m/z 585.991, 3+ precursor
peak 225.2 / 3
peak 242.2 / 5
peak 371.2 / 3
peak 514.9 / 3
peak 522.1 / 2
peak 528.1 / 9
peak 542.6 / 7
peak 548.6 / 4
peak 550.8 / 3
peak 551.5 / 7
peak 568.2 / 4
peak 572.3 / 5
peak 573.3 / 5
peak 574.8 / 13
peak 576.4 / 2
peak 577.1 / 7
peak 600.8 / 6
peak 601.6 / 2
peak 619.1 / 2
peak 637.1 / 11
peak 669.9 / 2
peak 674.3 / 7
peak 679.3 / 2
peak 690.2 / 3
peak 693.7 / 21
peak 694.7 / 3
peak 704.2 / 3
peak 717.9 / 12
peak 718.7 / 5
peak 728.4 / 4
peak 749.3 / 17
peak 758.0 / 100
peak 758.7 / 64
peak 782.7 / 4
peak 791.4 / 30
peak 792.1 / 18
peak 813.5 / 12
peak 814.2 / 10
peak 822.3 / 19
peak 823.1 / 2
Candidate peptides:
* IQELEDLLEQTRLR - high, 99%
Mods: none
Backbone bonds with an ion: 7 of 13
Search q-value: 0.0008
Protein: Paramyosin (CGI_10001653, K1QTC1)
Protein positions: 376-389
Measured neutral mass: 1754.951 Da
Peak annotations:
225.2: b2-NH3
242.2: b2
371.2: b3
514.9: y8++
572.3: y9++
637.1: y10++
693.7: y11++
728.4: b6
749.3: y12-H2O++ or y12-NH3++
758.0: y12++
791.4: b13++
822.3: y13++

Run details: Taxonomy: Magallana gigas. Experimental condition: material: gill mitochondria. Proteolysis: trypsin. The fragments were produced by CID. Fragment tolerance: 0.5 m/z.